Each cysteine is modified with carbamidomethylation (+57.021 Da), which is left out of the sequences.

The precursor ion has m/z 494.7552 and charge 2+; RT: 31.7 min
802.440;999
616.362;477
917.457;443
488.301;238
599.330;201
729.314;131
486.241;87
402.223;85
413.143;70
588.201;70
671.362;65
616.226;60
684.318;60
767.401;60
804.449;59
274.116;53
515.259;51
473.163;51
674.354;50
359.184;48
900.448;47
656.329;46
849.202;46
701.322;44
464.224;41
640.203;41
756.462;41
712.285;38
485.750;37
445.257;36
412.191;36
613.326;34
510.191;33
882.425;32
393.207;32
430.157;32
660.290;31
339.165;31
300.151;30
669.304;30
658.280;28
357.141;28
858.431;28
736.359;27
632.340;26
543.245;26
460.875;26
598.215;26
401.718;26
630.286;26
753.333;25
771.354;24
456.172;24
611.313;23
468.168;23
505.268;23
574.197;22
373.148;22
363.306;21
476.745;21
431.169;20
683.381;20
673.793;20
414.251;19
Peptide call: ADWQDILK
Match confidence: 99%
Runners-up: none
Chemical formula: C45H69N11O14
Mass error: -6.8 ppm
Share of listed intensity explained: 61%
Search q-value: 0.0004
Protein match: Uncharacterized protein (PDIGIT_LOCUS4791, A0A9W4XHE7)
Residues: 201-208
Explained peaks: 802.44 y6 | 616.36 y5 | 917.46 y7 | 488.30 y4 | 599.33 y5-NH3 | 729.31 b6 | 486.24 precursor-NH3++ | 616.23 b5 | 701.32 a6 | 712.29 b6-NH3 | 485.75 precursor-H2O++ | 393.21 y6-NH3++ | 598.22 b5-H2O | 373.15 b3

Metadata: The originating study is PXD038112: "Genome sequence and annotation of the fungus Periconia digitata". The sample analysed here came from Periconia digitata. Sample conditions: strain: Y3 (CNCM I-4278); material: mycelium. Enzymatic digestion was performed using trypsin. The instrument was timsTOF Pro.